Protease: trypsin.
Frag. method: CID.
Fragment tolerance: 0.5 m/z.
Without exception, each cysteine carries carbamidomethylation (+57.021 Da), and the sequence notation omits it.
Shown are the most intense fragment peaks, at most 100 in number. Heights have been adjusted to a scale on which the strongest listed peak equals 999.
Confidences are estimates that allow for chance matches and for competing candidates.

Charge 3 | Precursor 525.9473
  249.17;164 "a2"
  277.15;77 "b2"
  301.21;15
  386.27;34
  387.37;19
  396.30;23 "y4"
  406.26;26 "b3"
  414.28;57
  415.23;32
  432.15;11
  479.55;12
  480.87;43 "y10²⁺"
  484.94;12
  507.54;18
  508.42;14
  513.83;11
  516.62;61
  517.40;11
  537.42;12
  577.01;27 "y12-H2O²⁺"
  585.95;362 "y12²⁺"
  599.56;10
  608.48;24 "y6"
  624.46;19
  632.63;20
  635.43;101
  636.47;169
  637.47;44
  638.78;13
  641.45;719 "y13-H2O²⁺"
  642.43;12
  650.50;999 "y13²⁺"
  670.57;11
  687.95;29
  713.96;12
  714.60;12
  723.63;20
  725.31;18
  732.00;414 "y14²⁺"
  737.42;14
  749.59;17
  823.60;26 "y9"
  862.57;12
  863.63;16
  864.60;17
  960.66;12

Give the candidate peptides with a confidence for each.
LYEPIHGSAPDIAGK[Label:13C(6)15N(2)]
How sure: 99%

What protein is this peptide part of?
3-isopropylmalate dehydrogenase (leuB, P65100), residues 269 to 283.